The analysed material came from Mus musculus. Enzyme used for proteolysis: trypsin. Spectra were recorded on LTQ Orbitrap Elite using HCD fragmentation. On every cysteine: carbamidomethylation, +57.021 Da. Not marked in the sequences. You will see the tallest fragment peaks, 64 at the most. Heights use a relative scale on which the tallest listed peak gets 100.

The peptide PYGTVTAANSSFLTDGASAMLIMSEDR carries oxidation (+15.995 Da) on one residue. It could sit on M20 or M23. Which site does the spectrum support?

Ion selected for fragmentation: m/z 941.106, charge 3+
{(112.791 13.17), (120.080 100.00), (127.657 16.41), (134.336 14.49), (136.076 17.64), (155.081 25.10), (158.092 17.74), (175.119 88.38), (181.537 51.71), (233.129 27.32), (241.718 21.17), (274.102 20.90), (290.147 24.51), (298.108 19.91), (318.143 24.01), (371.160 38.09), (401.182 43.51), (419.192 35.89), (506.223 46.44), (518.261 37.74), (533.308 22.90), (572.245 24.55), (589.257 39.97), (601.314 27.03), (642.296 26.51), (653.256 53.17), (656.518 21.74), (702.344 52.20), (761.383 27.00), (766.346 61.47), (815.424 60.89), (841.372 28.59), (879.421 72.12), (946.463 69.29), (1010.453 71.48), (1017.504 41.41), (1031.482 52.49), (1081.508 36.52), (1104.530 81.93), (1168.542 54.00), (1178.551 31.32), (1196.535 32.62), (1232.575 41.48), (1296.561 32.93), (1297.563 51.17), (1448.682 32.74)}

The modification is on M23: PYGTVTAANSSFLTDGASAMLIM[Oxidation]SEDR. The fragment evidence, y5 at 653.256, y6 at 766.346 and y7 at 879.421, agrees with M23 but not with M20.

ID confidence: 0.99
Fragment annotation: {"120.080": "Imm-F", "175.119": "y1", "1104.530": "y10-CH4SO", "879.421": "y7", "1010.453": "y8", "946.463": "y8-CH4SO", "766.346": "y6", "815.424": "y7-CH4SO", "1168.542": "y10", "653.256": "y5", "1031.482": "b11-H2O", "702.344": "y6-CH4SO", "506.223": "y4", "401.182": "b4-H2O", "1017.504": "y9-CH4SO", "589.257": "y5-CH4SO", "518.261": "b5", "1081.508": "y9", "419.192": "b4", "1196.535": "b12", "1178.551": "b12-H2O", "233.129": "a2", "761.383": "b8", "290.147": "y2", "318.143": "b3", "274.102": "int TDG", "158.092": "y1-NH3", "136.076": "Imm-Y"}